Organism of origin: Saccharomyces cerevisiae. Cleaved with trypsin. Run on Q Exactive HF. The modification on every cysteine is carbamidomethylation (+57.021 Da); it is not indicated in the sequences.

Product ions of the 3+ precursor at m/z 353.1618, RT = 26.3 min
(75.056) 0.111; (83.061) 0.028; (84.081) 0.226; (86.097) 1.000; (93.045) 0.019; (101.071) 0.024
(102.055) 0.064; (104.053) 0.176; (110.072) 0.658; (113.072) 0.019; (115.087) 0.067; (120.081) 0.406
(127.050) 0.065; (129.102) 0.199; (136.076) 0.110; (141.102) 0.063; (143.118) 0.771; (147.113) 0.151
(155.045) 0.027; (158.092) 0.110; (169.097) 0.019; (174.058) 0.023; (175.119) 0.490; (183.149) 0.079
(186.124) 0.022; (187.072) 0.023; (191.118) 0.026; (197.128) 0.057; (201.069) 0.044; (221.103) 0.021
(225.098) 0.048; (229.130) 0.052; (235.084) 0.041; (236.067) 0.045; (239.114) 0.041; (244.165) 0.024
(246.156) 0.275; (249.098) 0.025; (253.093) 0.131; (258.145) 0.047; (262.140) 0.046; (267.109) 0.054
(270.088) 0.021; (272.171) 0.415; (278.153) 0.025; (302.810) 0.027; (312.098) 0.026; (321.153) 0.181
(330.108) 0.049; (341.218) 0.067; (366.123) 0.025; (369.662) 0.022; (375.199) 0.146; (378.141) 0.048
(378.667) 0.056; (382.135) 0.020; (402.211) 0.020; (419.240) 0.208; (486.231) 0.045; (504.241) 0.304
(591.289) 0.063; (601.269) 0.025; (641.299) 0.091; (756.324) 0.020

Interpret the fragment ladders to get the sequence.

The precursor is at m/z 353.1618, its charge is 3+, and its neutral mass is 1056.464 Da.

y-ion ladder, read starting at the C-terminus, from H2O plus a proton (19.018):
y1 175.119: +156.101 = R
y2 246.156: +71.037 = A
y3 375.199: +129.043 = E
y4 504.241: +129.042 = E
y5 641.299: +137.058 = H
y6 756.324: +115.025 = D
Last y ion to whole peptide (MH+): 301.15 = an unresolved gap

Putting the steps together: {301.15}DHEEAR. This is not a full sequence.

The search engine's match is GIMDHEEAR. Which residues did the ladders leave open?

GIM accounts for the 301.15 gap (calc. 301.146).
The peptide's calculated mass is 1056.466 Da.

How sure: 0.99
Fragment matches: {"imm(L/I)": 86.097, "imm(E)": 102.055, "imm(M)": 104.053, "imm(H)": 110.072, "a2": 143.118, "y1-NH3": 158.092, "y1": 175.119, "int DH-CO": 225.098, "y2-NH3": 229.130, "int HE-CO": 239.114, "y2": 246.156, "int HE-H2O": 249.098, "int DH": 253.093, "int HE": 267.109, "y5^2+": 321.153, "y6-H2O^2+": 369.662, "y3": 375.199, "y6^2+": 378.667, "int DHE": 382.135, "y4-H2O": 486.231, "y4": 504.241, "y5": 641.299, "y6": 756.324}